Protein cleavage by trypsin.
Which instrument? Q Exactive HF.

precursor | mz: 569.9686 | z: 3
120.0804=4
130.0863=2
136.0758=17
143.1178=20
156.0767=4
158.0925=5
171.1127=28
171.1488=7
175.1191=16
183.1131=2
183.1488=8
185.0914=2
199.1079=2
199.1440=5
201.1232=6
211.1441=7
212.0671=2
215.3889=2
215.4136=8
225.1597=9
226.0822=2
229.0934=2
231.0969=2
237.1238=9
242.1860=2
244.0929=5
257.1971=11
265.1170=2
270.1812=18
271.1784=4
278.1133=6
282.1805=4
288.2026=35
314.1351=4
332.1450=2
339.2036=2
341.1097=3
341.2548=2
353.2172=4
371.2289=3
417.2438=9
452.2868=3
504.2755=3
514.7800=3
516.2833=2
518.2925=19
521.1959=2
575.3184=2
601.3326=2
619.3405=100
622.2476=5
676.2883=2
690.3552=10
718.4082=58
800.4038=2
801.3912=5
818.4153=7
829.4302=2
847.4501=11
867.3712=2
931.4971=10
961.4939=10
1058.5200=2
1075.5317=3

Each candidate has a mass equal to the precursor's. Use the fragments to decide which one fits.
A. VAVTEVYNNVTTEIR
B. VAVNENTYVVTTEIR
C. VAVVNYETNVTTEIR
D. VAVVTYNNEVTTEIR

(D)

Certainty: confident, 98%
Peak annotations: 136.0758 imm(Y) | 143.1178 a2 | 158.0925 y1-NH3 | 171.1127 b2 | 171.1488 internal VV-CO | 175.1191 y1 | 183.1131 internal VT-H2O | 199.1440 internal VV | 201.1232 internal VT | 226.0822 internal NE-H2O | 229.0934 internal NN | 231.0969 internal TE | 237.1238 internal TY-CO | 242.1860 a3 | 244.0929 internal NE | 265.1170 internal TY | 270.1812 b3 | 271.1784 y2-NH3 | 278.1133 internal YN | 288.2026 y2 | 314.1351 internal TTE-H2O | 332.1450 internal TTE | 371.2289 internal AVVT | 417.2438 y3 | 452.2868 b5-H2O | 518.2925 y4 | 521.1959 internal YNNE | 601.3326 y5-H2O | 619.3405 y5 | 718.4082 y6 | 847.4501 y7 | 961.4939 y8 | 1075.5317 y9